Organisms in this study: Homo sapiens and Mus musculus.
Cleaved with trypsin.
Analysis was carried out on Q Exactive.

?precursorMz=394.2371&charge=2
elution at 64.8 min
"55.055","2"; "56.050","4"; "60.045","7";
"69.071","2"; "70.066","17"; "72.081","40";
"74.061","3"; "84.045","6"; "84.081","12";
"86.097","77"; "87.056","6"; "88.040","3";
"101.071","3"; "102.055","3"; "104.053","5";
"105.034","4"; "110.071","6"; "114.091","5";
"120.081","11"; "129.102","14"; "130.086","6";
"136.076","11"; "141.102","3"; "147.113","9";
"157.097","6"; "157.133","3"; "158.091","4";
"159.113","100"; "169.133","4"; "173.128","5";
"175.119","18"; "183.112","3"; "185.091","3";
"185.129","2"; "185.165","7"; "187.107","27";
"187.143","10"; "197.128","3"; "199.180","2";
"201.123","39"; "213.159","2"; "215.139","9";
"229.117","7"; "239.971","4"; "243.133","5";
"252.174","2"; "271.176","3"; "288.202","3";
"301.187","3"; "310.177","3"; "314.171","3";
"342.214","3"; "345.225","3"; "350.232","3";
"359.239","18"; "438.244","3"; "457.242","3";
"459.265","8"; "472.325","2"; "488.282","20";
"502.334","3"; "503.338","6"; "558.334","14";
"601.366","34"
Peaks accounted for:
m/z 60.045: a1+
m/z 72.081: immonium V
m/z 84.045: immonium E-H2O
m/z 86.097: immonium L/I
m/z 102.055: immonium E
m/z 157.133: int AL-CO
m/z 158.091: y1-NH3+
m/z 159.113: a2+
m/z 175.119: y1+
m/z 185.129: int AL
m/z 185.165: int VL-CO
m/z 187.107: b2+
m/z 213.159: int VL
m/z 215.139: int LE-CO
m/z 243.133: int LE
m/z 271.176: y2-NH3+
m/z 288.202: y2+
m/z 301.187: y5++
m/z 314.171: int LEA
m/z 342.214: y3-NH3+
m/z 359.239: y3+
m/z 488.282: y4+
m/z 601.366: y5+
Proposed sequence: SVLEALR, 0.75 / SVLEAIR, 0.25
Measured neutral mass: 786.460 Da